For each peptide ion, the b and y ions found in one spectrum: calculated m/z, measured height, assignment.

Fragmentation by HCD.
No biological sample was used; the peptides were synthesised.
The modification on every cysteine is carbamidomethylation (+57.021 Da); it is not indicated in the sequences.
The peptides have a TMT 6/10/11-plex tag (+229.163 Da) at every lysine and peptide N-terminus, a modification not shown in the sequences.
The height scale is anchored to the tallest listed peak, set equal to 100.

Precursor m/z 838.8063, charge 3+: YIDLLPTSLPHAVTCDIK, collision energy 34
376.276 | 26 = y1
393.234 | 8 = b1
489.360 | 29 = y2
506.318 | 2 = b2
586.818 | 12 = y8 2+
604.387 | 8 = y3
621.345 | 25 = b3
635.345 | 54 = y9 2+
691.887 | 2 = y10 2+
734.429 | 29 = b4
740.424 | 26 = b11 2+
764.417 | 17 = y4
775.943 | 20 = b12 2+
825.477 | 16 = b13 2+
834.453 | 11 = y13 2+
847.513 | 100 = b5
865.465 | 45 = y5
876.001 | 4 = b14 2+
890.995 | 3 = y14 2+
947.537 | 4 = y15 2+
964.534 | 33 = y6
1005.051 | 2 = y16 2+
1013.529 | 4 = b16 2+
1035.571 | 33 = y7
1045.613 | 5 = b7
1132.645 | 12 = b8
1172.630 | 10 = y8
1245.729 | 18 = b9
1269.682 | 26 = y9

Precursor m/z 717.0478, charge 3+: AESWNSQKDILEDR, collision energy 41
175.119 | 100 = y1
290.146 | 41 = y2
301.207 | 22 = b1
419.188 | 7 = y3
430.250 | 29 = b2
517.282 | 29 = b3
532.273 | 10 = y4
623.354 | 1 = y8 2+
645.357 | 47 = y5
666.870 | 4 = y9 2+
695.380 | 5 = b8 2+
703.361 | 13 = b4
723.891 | 3 = y10 2+
752.893 | 41 = b9 2+
760.384 | 6 = y6
809.435 | 7 = b10 2+
817.404 | 11 = b5
860.447 | 4 = y12 2+
904.436 | 4 = b6
924.968 | 2 = y13 2+
930.499 | 3 = b12 2+
988.012 | 8 = b13 2+
1032.495 | 4 = b7

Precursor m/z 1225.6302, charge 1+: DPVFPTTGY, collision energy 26
340.150 | 1 = y3
345.197 | 25 = b1
442.250 | 2 = b2
538.251 | 18 = y5
541.318 | 31 = b3
685.319 | 13 = y6
688.387 | 100 = b4
785.440 | 3 = b5
881.440 | 18 = y8
886.487 | 8 = b6
987.535 | 9 = b7
1044.556 | 5 = b8

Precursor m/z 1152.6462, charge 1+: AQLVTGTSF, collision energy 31
253.118 | 1 = y2
301.207 | 19 = b1
429.266 | 70 = b2
512.235 | 2 = y5
542.350 | 100 = b3
641.418 | 86 = b4
742.466 | 35 = b5
799.488 | 21 = b6
900.535 | 22 = b7
987.567 | 10 = b8

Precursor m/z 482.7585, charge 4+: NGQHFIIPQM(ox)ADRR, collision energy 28
166.114 | 43 = y2 2+
175.119 | 14 = y1
331.220 | 14 = y2
333.680 | 100 = b4 2+
401.235 | 5 = b2
407.214 | 52 = b5 2+
445.219 | 29 = y7 2+
446.247 | 14 = y3
463.756 | 29 = b6 2+
501.761 | 29 = y8 2+
520.298 | 19 = b7 2+
529.293 | 90 = b3
558.303 | 81 = y9 2+
631.837 | 57 = y10 2+
632.854 | 19 = b9 2+
666.352 | 19 = b4

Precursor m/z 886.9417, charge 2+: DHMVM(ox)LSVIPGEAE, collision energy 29
148.060 | 2 = y1
219.098 | 3 = y2
345.197 | 5 = b1
405.162 | 2 = y4
482.256 | 2 = b2
502.214 | 100 = y5
530.262 | 15 = b7 2+
579.796 | 5 = b8 2+
613.297 | 4 = b3
615.298 | 10 = y6
636.338 | 4 = b9 2+
712.365 | 6 = b4
859.400 | 5 = b5
972.484 | 7 = b6
1059.516 | 5 = b7
1158.585 | 16 = b8
1271.669 | 40 = b9

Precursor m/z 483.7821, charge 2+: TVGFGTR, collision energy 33
175.119 | 100 = y1
276.167 | 3 = y2
331.218 | 31 = b1
333.188 | 6 = y3
430.286 | 26 = b2
487.308 | 48 = b3
537.278 | 24 = y5
634.376 | 53 = b4
636.346 | 36 = y6
691.398 | 65 = b5
792.445 | 52 = b6

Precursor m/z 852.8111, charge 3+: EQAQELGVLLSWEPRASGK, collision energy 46
359.213 | 87 = b1
422.764 | 51 = y6 2+
433.297 | 23 = y2
487.271 | 100 = b2
520.329 | 27 = y3
558.308 | 49 = b3
591.366 | 35 = y4
680.383 | 3 = y10 2+
686.367 | 55 = b4
736.925 | 5 = y11 2+
815.410 | 70 = b5
844.520 | 34 = y6
928.494 | 20 = b6
985.515 | 46 = b7
1084.584 | 17 = b8
1197.668 | 6 = b9
1246.674 | 7 = y9
1359.758 | 4 = y10
1472.842 | 5 = y11

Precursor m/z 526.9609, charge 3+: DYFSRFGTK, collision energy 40
239.165 | 8 = y2 2+
345.197 | 84 = b1
376.276 | 79 = y1
419.261 | 7 = y5 2+
449.735 | 22 = b5 2+
462.777 | 9 = y6 2+
477.323 | 44 = y2
508.260 | 91 = b2
534.345 | 100 = y3
536.311 | 5 = y7 2+
602.303 | 8 = b8 2+
617.843 | 93 = y8 2+
655.329 | 63 = b3
681.413 | 74 = y4
742.361 | 28 = b4